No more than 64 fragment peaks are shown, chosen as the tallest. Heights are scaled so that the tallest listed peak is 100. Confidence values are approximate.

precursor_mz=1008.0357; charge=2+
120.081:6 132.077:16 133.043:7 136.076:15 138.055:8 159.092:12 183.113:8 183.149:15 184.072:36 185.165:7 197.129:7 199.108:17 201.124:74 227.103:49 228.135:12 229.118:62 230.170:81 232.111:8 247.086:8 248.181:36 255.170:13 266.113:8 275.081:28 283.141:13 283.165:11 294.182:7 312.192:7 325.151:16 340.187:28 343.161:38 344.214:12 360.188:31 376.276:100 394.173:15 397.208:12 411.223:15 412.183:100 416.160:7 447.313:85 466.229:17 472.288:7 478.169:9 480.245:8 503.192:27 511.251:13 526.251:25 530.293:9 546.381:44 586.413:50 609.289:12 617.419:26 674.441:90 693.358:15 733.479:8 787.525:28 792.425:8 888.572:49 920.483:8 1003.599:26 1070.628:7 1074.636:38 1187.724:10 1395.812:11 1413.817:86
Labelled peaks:
mz,ion
133.043,imm(C(cam))
197.129,internal-VP
199.108,internal-PE-28
201.124,a2
227.103,internal-PE
228.135,internal-LN
229.118,b2
230.170,intact tag
247.086,internal-NC(+57.02)-28
275.081,internal-NC(+57.02)
325.151,b3-18
340.187,internal-PEI
343.161,b3
376.276,y1
411.223,internal-PEIA
447.313,y2
503.192,b4
526.251,internal-PEIAD
546.381,y3
617.419,y4
674.441,y5
787.525,y6
888.572,y7
1003.599,y8
1074.636,y9
1187.724,y10
1395.812,y12-18
1413.817,y12
Assignment: DLNC(+57.02)VPEIADTLGAVAK(+229.16)
Probability: 0.99
Runners-up: -
Formula: C84[13C]4H148N21[15N]O29S | Monoisotopic mass: 2014.0608 Da | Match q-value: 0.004 | Protein: Protein arginine N-methyltransferase 5 (PRMT5, O14744) | Taxon: Homo sapiens | Precursor neutral mass: 2014.057 Da | Order not shown by the fragments: D1-L2, P6-E7

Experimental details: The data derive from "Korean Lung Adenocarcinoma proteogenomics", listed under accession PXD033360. Source species: Homo sapiens. Sample details: material: lung tissue; clinical group: never-smoker lung adenocarcinoma without EGFR or ALK alteration; extract: tryptic peptides, high-pH reversed-phase fraction, global proteome; fraction: 4. The peptides come from proteins digested with trypsin. The mass spectrometer used was Q Exactive, with HCD as the fragmentation method.